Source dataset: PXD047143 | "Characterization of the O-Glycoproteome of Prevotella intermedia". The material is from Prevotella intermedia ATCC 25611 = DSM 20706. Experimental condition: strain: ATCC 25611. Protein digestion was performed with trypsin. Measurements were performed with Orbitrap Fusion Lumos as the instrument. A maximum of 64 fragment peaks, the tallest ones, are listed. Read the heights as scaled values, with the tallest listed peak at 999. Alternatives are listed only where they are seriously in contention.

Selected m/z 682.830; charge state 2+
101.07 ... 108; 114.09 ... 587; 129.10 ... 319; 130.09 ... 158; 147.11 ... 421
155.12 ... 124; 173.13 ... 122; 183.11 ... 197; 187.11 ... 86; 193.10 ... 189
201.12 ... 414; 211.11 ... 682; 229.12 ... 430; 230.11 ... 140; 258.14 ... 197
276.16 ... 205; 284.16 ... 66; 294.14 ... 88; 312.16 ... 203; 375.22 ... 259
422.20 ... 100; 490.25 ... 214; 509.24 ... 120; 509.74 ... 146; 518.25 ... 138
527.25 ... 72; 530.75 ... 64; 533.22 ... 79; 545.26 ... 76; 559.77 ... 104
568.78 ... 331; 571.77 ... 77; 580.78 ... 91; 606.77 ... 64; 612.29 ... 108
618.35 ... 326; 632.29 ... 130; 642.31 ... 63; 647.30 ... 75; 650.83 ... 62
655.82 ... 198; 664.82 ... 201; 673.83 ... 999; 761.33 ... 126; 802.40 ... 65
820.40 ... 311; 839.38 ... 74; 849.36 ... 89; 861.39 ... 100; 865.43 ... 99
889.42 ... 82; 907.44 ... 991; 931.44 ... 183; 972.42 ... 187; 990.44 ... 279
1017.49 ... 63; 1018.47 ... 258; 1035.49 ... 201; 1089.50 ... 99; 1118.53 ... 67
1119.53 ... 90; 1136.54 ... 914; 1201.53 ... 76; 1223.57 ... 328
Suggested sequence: (ac)-VSTQSSDKDVEK
Estimated confidence: probable
Calculated mass: 1363.6467 Da
Share of listed intensity explained: 81%
Measured neutral mass: 1363.645 Da
Stretches of unproven order: none
Peak annotations: [(101.07, "Imm-Q"), (114.09, "a1"), (129.10, "y1-H2O"), (130.09, "y1-NH3"), (147.11, "y1"), (201.12, "a2"), (211.11, "b2-H2O"), (229.12, "b2"), (230.11, "internal TQ"), (258.14, "y2-H2O"), (276.16, "y2"), (312.16, "b3-H2O"), (375.22, "y3"), (490.25, "y4"), (509.24, "y9-H2O++"), (509.74, "y9-NH3++"), (518.25, "y9++"), (527.25, "b5-H2O"), (545.26, "b5"), (559.77, "y10-H2O++"), (568.78, "y10++"), (612.29, "y11++"), (618.35, "y5"), (632.29, "b6"), (673.83, "precursor-H2O++"), (802.40, "y7-H2O"), (820.40, "y7"), (889.42, "y8-H2O"), (907.44, "y8"), (972.42, "b9-H2O"), (990.44, "b9"), (1017.49, "y9-H2O"), (1018.47, "y9-NH3"), (1035.49, "y9"), (1089.50, "b10"), (1118.53, "y10-H2O"), (1119.53, "y10-NH3"), (1136.54, "y10"), (1201.53, "b11-NH3"), (1223.57, "y11")]